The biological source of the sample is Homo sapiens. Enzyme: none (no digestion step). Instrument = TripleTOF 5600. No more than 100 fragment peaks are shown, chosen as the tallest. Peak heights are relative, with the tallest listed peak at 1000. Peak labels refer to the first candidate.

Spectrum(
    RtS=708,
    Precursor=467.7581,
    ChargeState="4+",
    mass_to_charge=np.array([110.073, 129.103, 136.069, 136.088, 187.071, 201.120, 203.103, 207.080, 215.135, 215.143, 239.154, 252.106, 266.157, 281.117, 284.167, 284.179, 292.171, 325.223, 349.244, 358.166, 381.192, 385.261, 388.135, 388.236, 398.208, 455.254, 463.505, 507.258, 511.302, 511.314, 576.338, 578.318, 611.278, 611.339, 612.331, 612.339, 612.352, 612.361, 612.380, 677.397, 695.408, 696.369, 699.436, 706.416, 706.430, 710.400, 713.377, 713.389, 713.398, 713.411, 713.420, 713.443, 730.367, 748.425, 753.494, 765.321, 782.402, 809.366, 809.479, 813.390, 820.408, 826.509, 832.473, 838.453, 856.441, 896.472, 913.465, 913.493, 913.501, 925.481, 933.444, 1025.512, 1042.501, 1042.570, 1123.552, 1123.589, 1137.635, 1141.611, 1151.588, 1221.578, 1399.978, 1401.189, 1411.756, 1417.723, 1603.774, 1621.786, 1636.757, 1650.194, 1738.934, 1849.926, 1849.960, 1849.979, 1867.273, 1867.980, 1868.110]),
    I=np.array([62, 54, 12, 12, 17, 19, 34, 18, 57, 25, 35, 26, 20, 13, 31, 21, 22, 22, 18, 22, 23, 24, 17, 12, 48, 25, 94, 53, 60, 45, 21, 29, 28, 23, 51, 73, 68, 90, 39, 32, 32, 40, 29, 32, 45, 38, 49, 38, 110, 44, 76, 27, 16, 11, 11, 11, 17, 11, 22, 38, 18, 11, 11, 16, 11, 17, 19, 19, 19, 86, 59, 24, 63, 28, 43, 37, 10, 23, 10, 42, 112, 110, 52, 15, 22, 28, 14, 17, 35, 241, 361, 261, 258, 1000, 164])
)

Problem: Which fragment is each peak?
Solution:
y2 +HK: 284.167
y3 +N: 398.208
y4 +L: 511.302
y5 +T: 612.352
y6 +T: 713.398
y7 +I: 826.509
y10 +EGE: 1141.611
y10 3+: 381.192
b2 2+ +KK: 129.103
b8: 913.501
b9 +E: 1042.570
b10 2+ +I: 578.318
y6-H2O: 695.408
y6-NH3: 696.369
y7-NH3: 809.479
y10-H2O: 1123.589
b6-NH3: 710.400
b7-H2O: 838.453
b8-NH3: 896.472
b9-NH3: 1025.512
b10-H2O: 1137.635
precursor-NH3 4+: 463.505
immonium H: 110.073

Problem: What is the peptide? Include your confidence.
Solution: KKVEELEGEITTLNHK, 99%

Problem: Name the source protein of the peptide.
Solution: Bone marrow stromal antigen 2 (BST2, Q10589), residues 111 to 126.

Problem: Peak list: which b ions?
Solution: b2, b8, b9 and b10.